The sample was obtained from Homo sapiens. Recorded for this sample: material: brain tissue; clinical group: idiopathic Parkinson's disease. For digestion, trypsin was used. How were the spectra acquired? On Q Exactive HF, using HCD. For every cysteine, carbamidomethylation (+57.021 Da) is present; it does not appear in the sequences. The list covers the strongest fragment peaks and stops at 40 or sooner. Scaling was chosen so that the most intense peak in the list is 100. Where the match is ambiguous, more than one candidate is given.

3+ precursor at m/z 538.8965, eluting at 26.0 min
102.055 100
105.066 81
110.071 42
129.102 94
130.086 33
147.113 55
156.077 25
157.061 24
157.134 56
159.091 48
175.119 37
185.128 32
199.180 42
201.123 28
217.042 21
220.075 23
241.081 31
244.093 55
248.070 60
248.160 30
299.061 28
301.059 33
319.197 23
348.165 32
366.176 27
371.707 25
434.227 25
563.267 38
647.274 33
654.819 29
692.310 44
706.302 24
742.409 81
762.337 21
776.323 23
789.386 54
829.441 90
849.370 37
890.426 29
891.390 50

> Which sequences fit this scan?
EVHPSDEEEEDATK
Posterior probability: 0.99
Next best: none found

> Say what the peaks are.
mz,ion
102.055,a1
129.102,y1-H2O
147.113,y1
692.310,y6
110.071,immonium H
563.267,y5
647.274,b6-H2O
130.086,y1-NH3
348.165,b3-H2O
248.160,y2
201.123,a2
366.176,b3
434.227,y4
319.197,y3
776.323,b7-H2O